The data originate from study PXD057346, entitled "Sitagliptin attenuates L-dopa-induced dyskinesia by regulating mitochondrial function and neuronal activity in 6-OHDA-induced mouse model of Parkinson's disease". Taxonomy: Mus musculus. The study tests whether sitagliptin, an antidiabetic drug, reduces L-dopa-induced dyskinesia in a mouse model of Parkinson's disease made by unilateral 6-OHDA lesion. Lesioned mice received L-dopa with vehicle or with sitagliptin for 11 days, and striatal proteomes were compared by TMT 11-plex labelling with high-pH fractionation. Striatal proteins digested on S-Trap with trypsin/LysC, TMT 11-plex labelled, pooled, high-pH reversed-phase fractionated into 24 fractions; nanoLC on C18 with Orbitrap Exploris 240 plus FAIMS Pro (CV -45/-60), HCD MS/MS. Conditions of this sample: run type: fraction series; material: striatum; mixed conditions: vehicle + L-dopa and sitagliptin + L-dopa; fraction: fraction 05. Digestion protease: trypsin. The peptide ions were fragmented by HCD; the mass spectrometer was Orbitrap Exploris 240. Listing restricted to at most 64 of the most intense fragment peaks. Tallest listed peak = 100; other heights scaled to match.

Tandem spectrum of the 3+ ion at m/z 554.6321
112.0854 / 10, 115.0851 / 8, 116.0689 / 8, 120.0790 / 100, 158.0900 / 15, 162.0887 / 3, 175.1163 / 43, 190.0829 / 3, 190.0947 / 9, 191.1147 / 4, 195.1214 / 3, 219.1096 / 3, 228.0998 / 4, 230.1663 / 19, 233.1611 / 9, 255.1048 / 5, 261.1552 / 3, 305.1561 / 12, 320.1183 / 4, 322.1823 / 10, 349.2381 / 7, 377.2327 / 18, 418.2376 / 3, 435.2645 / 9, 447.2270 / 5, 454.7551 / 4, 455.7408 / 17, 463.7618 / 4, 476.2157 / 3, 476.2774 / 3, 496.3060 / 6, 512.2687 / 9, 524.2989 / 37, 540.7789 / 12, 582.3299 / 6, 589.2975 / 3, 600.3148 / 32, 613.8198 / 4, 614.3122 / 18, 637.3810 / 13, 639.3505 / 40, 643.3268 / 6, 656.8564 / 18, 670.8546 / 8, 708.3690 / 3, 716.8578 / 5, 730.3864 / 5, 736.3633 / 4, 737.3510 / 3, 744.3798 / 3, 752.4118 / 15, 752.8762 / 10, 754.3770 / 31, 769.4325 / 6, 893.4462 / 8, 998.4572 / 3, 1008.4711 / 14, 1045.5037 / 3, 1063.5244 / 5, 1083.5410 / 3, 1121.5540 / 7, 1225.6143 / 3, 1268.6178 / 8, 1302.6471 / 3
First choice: [+229.1629]-FFIDRDGFLFR
Match confidence: 0.50
Also possible: [+229.1629]-FFLDRDGFLFR (prob. 0.50)
The sequence fits with Ile and with Leu.
Labelled peaks under the best match:
mz,ion
175.12,y1
322.18,y2
435.26,y3
582.33,y4
639.35,y5
754.38,y6
455.74,y7^2
643.33,y10^2
377.23,b1
524.30,b2
637.38,b3
752.41,b4
454.76,b5^2
512.27,b6^2
540.78,b7^2
614.31,b8^2
670.85,b9^2
744.38,b10^2
158.09,y1-17
305.16,y2-17
418.24,y3-17
736.36,y6-18
737.35,y6-17
893.45,y7-17
447.23,y7-17^2
1008.47,y8-17
1121.55,y9-17
1268.62,y10-17
1063.52,b7-17
349.24,a1
496.31,a2
233.16,internal FI-28
261.16,internal FI
320.12,internal DGF
476.22,internal RDGF
112.09,immonium R-17
120.08,immonium F
230.17,intact tag